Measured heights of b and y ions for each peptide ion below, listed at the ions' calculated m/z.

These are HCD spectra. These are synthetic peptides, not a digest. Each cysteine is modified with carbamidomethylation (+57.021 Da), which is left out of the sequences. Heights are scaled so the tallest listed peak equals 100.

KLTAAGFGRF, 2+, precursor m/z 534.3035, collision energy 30
242.1863	18% b2;
343.2340	5% b3;
379.2088	3% y3;
414.2711	4% b4;
451.7640	7% b9 2+;
485.3082	6% b5;
583.2987	22% y5;
654.3358	26% y6;
725.3729	28% y7;
826.4206	100% y8;
939.5047	39% y9

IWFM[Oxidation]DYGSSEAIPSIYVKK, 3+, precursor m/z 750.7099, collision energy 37
147.1128	15% y1;
275.2078	33% y2;
300.1707	34% b2;
374.2762	15% y3;
417.7578	19% y7 2+;
447.2391	9% b3;
537.3395	23% y4;
594.2745	5% b4;
650.4236	10% y5;
709.3014	12% b5;
737.4556	19% y6;
834.5084	100% y7;
872.3647	5% b6;
929.3862	4% b7;
947.5924	6% y8;
1016.4182	4% b8;
1018.6295	5% y9;
1103.4503	3% b9;
1147.6721	3% y10;
1234.7042	3% y11;
1378.7577	4% y13;
1656.8479	2% y15

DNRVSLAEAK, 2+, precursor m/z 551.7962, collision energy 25
147.1128	11% y1;
218.1499	36% y2;
347.1925	2% y3;
378.7036	1% b7 2+;
386.1783	1% b3;
418.2296	2% y4;
443.2249	4% b8 2+;
478.7434	2% b9 2+;
494.2827	100% y9 2+;
618.3457	3% y6;
685.3628	3% b6;
717.4141	2% y7;
756.3999	6% b7;
885.4424	35% b8;
956.4796	13% b9

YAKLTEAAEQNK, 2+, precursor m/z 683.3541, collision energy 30
147.1128	6% y1;
235.1077	11% b2;
261.1557	16% y2;
363.2027	18% b3;
389.2143	12% y3;
476.2867	51% b4;
518.2569	10% y4;
566.3038	76% y10 2+;
577.3344	10% b5;
589.2940	18% y5;
601.8224	20% y11 2+;
660.3311	27% y6;
706.3770	7% b6;
777.4141	6% b7;
789.3737	27% y7;
848.4512	6% b8;
890.4214	100% y8;
977.4938	7% b9;
1003.5055	73% y9;
1105.5524	4% b10;
1131.6005	13% y10;
1202.6376	2% y11;
1219.5953	3% b11

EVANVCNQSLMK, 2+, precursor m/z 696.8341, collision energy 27
147.1128	11% y1;
229.1183	25% b2;
278.1533	17% y2;
300.1554	6% b3;
391.2374	6% y3;
414.1983	11% b4;
440.7044	2% y7 2+;
478.2694	12% y4;
490.2386	7% y8 2+;
513.2667	10% b5;
547.2601	5% y9 2+;
582.7786	10% y10 2+;
606.3279	6% y5;
632.3129	1% y11 2+;
720.3709	24% y6;
880.4016	100% y7;
915.3989	1% b8;
979.4700	35% y8;
1093.5128	33% y9;
1164.5500	41% y10

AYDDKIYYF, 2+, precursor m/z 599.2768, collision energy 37
166.0863	100% y1;
235.1077	36% b2;
329.1496	37% y2;
350.1347	12% b3;
367.1996	6% y5 2+;
465.1616	20% b4;
593.2566	16% b5;
706.3406	45% b6;
869.4039	26% b7;
963.4458	5% y7

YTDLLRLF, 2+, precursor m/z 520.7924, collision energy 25
166.0863	8% y1;
265.1183	34% b2;
279.1703	5% y2;
380.1452	14% b3;
381.7109	3% b6 2+;
435.2714	11% y3;
438.2529	2% b7 2+;
439.2607	2% y7 2+;
493.2293	4% b4;
548.3555	26% y4;
606.3134	1% b5;
661.4396	17% y5;
762.4145	6% b6;
776.4665	100% y6;
875.4985	6% b7;
877.5142	32% y7